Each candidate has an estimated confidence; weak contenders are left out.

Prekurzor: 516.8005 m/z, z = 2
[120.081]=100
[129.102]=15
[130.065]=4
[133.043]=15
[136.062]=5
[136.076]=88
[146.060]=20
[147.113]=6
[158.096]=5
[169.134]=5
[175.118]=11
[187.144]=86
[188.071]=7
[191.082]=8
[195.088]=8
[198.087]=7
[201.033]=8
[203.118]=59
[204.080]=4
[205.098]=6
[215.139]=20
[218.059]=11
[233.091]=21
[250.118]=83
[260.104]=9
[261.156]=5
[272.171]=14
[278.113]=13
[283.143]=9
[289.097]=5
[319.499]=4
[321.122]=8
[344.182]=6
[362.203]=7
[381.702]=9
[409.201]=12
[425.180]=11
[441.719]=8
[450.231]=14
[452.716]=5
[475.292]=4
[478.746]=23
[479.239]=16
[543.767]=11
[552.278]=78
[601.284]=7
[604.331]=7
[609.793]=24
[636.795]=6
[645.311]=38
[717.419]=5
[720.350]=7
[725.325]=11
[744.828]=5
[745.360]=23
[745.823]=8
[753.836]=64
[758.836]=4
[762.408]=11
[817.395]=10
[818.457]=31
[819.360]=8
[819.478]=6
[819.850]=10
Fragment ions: {"y1": 147.113, "y2": 261.156, "y3": 362.203, "y4": 475.292, "y5": 604.331, "y6": 717.419, "y7": 818.457, "b2": 215.139, "y1-H2O": 129.102, "a2": 187.144}
Assignment: TITLEITNK
Certainty: probable, 90%
Mods: none | Calculated monoisotopic mass: 1031.5863 Da | Precursor mass error: +0.2 ppm | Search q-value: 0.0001 | From protein: Vitellogenin domain-containing protein (pum2, A0A8C4GTF6) | Taxon: Dicentrarchus labrax | Stretches of unproven order: T1-I2

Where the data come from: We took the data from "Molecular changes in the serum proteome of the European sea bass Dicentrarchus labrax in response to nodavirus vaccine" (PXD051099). The sample originates from Dicentrarchus labrax. Digestion protease: trypsin. The spectra were recorded on Orbitrap Exploris 480.